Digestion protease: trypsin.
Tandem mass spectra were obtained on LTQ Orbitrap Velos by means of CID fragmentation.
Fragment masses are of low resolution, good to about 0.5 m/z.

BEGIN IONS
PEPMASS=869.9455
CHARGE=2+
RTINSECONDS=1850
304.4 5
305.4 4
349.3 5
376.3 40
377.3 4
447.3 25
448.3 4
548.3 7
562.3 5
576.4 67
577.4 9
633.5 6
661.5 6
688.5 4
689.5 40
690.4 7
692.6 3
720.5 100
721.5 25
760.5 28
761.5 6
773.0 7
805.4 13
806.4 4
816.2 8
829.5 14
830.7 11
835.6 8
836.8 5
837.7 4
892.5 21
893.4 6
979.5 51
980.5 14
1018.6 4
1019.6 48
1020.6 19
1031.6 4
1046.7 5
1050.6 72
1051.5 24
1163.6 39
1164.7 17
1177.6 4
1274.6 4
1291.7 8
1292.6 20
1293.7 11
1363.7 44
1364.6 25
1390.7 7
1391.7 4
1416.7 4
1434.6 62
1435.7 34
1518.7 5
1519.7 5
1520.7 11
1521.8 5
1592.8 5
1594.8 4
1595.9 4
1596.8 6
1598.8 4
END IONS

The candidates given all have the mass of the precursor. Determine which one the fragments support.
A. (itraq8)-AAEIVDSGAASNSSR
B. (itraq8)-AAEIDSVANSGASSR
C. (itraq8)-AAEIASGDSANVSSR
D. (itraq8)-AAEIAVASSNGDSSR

Chosen: C ((itraq8)-AAEIASGDSANVSSR).

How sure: confident
Marked peaks: {"720.5": "y(7)", "1050.6": "y(11)", "576.4": "b(3)", "979.5": "y(10)", "1019.6": "b(8)", "1363.7": "y(14)", "689.5": "b(4)", "376.3": "b(1)", "1163.6": "y(12)", "760.5": "b(5)", "721.5": "y(7)+i", "447.3": "b(2)", "1364.6": "y(14)+i", "1051.5": "y(11)+i", "892.5": "y(9)", "1292.6": "y(13)", "1020.6": "b(8)+i", "1164.7": "y(12)+i", "980.5": "y(10)+i", "829.5": "b(6)-H2O", "1293.7": "y(13)+i", "577.4": "b(3)+i", "1291.7": "b(11)", "1390.7": "b(12)", "690.4": "b(4)+i", "548.3": "a(3)", "761.5": "b(5)+i", "633.5": "y(6)", "661.5": "a(4)", "893.4": "y(9)+i", "349.3": "y(3)", "562.3": "y(5)", "377.3": "b(1)+i", "448.3": "y(4)", "1391.7": "b(12)+i", "1177.6": "b(10)"}